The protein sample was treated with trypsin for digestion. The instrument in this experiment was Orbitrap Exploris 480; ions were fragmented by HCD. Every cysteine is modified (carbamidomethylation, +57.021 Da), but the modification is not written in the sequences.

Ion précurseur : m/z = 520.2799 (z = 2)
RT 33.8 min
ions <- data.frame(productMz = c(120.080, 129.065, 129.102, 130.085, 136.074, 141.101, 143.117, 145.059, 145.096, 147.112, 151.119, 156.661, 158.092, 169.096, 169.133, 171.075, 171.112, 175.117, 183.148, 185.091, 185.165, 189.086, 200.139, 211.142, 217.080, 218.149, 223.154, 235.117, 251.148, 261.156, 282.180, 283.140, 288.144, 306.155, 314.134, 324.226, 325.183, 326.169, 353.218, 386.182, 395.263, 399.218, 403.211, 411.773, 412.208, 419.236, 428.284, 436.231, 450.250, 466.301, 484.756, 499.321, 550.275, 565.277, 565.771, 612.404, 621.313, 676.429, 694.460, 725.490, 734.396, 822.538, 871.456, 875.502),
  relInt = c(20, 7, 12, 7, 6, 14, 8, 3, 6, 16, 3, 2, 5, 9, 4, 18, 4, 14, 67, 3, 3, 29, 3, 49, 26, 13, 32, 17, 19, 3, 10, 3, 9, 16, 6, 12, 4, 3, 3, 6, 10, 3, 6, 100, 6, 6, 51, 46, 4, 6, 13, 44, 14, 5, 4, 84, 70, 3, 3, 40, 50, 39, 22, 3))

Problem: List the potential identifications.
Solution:
  APHIAFPMR	almost certain

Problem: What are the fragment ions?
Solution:
mz,ion
120.080,imm(F)
141.101,a2
158.092,y1-NH3
169.096,b2
175.117,y1
288.144,b3-H2O
306.155,b3
386.182,y3-NH3
403.211,y3
419.236,b4
436.231,y7++
484.756,y8++
550.275,y4
621.313,y5
734.396,b7
871.456,y7